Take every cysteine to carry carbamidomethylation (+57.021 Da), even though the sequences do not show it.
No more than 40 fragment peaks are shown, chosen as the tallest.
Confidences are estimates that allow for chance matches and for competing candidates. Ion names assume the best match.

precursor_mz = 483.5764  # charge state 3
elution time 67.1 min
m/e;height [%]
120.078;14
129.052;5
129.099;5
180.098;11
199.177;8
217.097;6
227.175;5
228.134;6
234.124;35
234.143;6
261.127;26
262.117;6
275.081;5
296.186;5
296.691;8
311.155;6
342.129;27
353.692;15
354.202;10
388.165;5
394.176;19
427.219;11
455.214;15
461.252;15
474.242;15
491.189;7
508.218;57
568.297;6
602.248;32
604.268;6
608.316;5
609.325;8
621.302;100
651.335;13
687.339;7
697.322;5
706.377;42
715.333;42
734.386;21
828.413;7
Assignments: [(234.143, "y2"), (394.176, "y3"), (508.218, "y4"), (621.302, "y5"), (311.155, "y5++"), (734.386, "y6"), (261.127, "b2"), (602.248, "b5"), (715.333, "b6"), (828.413, "b7"), (491.189, "y4-NH3"), (651.335, "b6-CH4SO"), (697.322, "b6-H2O"), (687.339, "a6"), (227.175, "internal II"), (228.134, "internal IN"), (275.081, "internal NC"), (342.129, "internal PED"), (388.165, "internal INC"), (455.214, "internal PEDI"), (568.297, "internal PEDII")]
Peptide: IM[+15.9949]PEDIIINCSK (prob. 99%)
Chemical formula: C61H105N15O21S2 | Calculated monoisotopic mass: 1447.7051 Da | Bonds covered: 7 of 11 | Organism: Homo sapiens | Measured neutral mass: 1447.707 Da | Residues whose order the peaks leave open: I1-M2, P3-D5, S11-K12

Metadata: Organism of origin: Homo sapiens. The sample: strain: U2OS; treatment: untreated; time: 0 h; extract: His10-SUMO-2 conjugate purification (denaturing). The enzyme used for digestion was trypsin. Tandem mass spectra were obtained by HCD.